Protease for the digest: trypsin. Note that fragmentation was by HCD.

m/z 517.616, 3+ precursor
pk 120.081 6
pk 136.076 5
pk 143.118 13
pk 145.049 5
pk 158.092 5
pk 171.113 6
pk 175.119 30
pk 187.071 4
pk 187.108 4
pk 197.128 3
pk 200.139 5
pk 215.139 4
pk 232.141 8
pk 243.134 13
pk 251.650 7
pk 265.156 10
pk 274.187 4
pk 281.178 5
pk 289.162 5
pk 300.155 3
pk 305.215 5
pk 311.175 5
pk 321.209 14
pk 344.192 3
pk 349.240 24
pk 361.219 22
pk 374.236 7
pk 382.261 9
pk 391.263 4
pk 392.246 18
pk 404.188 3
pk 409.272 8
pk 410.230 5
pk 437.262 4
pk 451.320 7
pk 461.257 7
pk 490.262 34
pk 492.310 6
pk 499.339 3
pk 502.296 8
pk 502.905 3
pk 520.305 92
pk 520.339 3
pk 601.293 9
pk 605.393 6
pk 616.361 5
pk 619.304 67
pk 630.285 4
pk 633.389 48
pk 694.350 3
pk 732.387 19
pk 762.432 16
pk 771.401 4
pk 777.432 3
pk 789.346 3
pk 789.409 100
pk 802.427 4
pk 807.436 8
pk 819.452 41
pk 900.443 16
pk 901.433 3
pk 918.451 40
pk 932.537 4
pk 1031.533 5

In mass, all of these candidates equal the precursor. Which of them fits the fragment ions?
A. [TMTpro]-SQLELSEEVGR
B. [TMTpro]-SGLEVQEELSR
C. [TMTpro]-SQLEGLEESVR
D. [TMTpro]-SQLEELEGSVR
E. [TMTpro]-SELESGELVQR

The peptide is [TMTpro]-SQLEGLEESVR (C). A count of matched b and y ions gives 9 for A, 2 for B, 15 for C, 10 for D and 2 for E.

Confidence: 99%
Peak identities: y1 = 175.119, y2 = 274.187, y3 = 361.219, y4 = 490.262, y5 = 619.304, y6 = 732.387, y7 = 789.409, y8 = 918.451, y9 = 1031.533, b1 = 392.246, b2 = 520.305, b3 = 633.389, b4 = 762.432, b5 = 819.452, b6 = 932.537, y1-NH3 = 158.092, y3-NH3 = 344.192, y5-H2O = 601.293, y7-H2O = 771.401, y8-H2O = 900.443, y8-NH3 = 901.433, b2-H2O = 502.296, b3-NH3 = 616.361, b5-NH3 = 802.427, a2 = 492.310, a3 = 605.393, internal-GL-CO = 143.118, internal-GL = 171.113, internal-EG = 187.071, internal-SV = 187.108, internal-LE-CO = 215.139, internal-LE = 243.134, internal-LEG = 300.155, intact tag = 305.215